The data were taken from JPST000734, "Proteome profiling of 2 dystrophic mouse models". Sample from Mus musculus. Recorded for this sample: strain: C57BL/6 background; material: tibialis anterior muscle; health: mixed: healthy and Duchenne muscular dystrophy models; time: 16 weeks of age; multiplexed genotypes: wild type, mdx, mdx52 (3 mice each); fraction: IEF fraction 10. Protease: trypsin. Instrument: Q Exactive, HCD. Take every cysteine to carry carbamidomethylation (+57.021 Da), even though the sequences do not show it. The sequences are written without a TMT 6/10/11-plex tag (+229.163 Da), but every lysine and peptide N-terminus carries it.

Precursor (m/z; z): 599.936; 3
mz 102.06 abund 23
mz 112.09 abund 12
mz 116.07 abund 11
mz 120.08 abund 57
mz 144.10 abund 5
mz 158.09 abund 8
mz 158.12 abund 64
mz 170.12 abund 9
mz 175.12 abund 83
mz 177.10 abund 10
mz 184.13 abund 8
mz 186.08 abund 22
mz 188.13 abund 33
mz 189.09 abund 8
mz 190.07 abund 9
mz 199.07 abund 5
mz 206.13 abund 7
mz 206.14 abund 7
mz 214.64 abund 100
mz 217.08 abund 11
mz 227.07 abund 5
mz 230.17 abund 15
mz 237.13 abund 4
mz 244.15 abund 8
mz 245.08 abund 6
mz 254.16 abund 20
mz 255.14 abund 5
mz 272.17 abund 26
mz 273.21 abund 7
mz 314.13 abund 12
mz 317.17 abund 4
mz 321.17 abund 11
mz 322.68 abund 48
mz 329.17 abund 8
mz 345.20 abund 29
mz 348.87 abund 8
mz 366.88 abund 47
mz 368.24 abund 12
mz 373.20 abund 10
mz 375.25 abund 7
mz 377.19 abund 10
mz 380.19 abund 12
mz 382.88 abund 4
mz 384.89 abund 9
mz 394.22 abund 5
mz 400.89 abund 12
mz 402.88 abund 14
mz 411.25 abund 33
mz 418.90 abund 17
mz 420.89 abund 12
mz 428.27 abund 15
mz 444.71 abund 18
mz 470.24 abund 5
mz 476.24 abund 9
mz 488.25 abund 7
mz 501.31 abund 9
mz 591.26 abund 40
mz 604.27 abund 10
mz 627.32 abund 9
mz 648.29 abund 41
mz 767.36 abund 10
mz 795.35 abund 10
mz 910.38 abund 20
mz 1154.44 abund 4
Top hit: DMDGFDEDSEPRR
Match probability: 99%
PTMs: only the fixed ones
Molecular formula: C70[13C]4H113N20[15N]O29S
Share of listed intensity explained: 61%
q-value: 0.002
Source protein: 45 kDa calcium-binding protein (Sdf4, Q61112)
Position in protein: 85-97
Taxon: Mus musculus
Measured neutral mass: 1796.786 Da
Order taken from the database: S9-E10, P11-R12
Explained peaks: y3²⁺ = 214.64, y1 = 175.12, immonium F = 120.08, y5²⁺ = 322.68, b4 = 648.29, b3 = 591.26, y3-NH3 = 411.25, b1 = 345.20, immonium E = 102.06, int. PR = 254.16, b6 = 910.38, y7²⁺ = 444.71, whole tag = 230.17, y3 = 428.27, int. SEP = 314.13, immonium R-NH3 = 112.09, y6²⁺ = 380.19, int. SE = 217.08, a5 = 767.36, b5 = 795.35, y10²⁺ = 604.27, y5-NH3 = 627.32, b2 = 476.24, int. SE-CO = 189.09, y1-NH3 = 158.09, y3-NH3²⁺ = 206.13, int. DE = 245.08, int. SE-H2O = 199.07, int. DE-H2O = 227.07, int. SEPR = 470.24, b8 = 1154.44